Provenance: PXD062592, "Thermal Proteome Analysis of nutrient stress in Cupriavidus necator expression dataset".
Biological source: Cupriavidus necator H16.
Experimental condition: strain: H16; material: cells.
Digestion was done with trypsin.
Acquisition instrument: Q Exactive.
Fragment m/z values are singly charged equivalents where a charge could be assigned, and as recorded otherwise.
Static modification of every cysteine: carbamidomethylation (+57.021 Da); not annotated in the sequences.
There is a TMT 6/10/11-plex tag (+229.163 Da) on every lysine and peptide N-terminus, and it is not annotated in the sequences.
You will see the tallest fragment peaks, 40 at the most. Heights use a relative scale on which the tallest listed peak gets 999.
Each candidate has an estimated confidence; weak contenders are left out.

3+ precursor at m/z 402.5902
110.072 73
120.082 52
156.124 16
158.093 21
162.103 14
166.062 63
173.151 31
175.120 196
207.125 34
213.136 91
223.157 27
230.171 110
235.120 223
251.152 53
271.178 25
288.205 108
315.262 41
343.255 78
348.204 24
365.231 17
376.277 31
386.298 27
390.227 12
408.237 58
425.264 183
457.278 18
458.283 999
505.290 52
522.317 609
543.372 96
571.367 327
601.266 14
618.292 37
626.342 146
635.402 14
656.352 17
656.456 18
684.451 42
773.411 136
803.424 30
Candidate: IDLLPHLR
Estimated probability: 0.99
Not ruled out: none
Bonds covered: 7 of 7; Protein match: Hydrogenase maturation factor HypB (hypB, P31902); Residues: 273-280; Observed mass: 1204.749 Da
Peaks accounted for: 110.072 immonium H | 158.093 y1-NH3+ | 175.120 y1+ | 207.125 int. PH-CO | 213.136 y3++ | 223.157 int. HL-CO | 230.171 intact tag | 235.120 int. PH | 251.152 int. HL | 271.178 y2-NH3+ | 288.205 y2+ | 315.262 a1+ | 343.255 b1+ | 348.204 int. LPH | 408.237 y3-NH3+ | 425.264 y3+ | 458.283 b2+ | 505.290 y4-NH3+ | 522.317 y4+ | 543.372 a3+ | 571.367 b3+ | 635.402 y5+ | 656.456 a4+ | 684.451 b4+